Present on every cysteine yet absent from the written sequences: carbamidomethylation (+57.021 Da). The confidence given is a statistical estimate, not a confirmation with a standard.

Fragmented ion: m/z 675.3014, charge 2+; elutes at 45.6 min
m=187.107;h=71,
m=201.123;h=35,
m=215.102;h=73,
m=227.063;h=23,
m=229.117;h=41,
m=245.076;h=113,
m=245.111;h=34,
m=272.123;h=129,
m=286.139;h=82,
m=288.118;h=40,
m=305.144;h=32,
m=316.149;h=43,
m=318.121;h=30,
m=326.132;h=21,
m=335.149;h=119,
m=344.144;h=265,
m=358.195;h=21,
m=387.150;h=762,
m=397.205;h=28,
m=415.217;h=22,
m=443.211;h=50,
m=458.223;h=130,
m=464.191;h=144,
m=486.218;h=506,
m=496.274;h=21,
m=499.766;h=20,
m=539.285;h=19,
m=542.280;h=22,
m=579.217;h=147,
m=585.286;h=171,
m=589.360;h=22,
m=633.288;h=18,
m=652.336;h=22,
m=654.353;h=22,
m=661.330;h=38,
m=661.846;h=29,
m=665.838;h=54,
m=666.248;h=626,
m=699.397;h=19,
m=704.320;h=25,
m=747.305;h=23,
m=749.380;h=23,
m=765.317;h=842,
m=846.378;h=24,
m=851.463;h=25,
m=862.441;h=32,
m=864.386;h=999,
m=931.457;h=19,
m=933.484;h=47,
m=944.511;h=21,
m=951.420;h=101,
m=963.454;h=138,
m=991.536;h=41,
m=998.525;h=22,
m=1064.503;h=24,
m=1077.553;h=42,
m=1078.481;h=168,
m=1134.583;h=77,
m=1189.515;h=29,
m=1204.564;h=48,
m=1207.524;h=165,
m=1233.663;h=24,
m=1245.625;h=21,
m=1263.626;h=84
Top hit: [+43.0058]-VEDVVVSDECR
Probability: 0.99
Formula: C53H88N16O23S; Calculated mass: 1348.5929 Da; Error: -3.4 ppm; Taxon: Homo sapiens; Precursor neutral mass: 1348.588 Da; Stretches of unproven order: C10-R11
Peaks accounted for: 187.107 internal-VS | 215.102 internal-DV | 227.063 internal-ED-H2O | 245.076 internal-ED | 272.123 b2 | 318.121 y2-NH3 | 326.132 internal-EDV-H2O | 335.149 y2 | 344.144 internal-EDV | 387.150 b3 | 443.211 internal-EDVV | 458.223 a4 | 464.191 y3 | 486.218 b4 | 579.217 y4 | 585.286 b5 | 666.248 y5 | 747.305 y6-H2O | 765.317 y6 | 846.378 y7-H2O | 864.386 y7 | 963.454 y8 | 1078.481 y9 | 1189.515 y10-H2O | 1207.524 y10

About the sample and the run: Sample species: Homo sapiens. Conditions of this sample: strain: BT-474; material: cultured breast cancer cells; extract: full proteome, hydrophilic strong anion exchange fractionation; fraction: 17. For digestion, trypsin was used. Spectra were acquired by HCD fragmentation.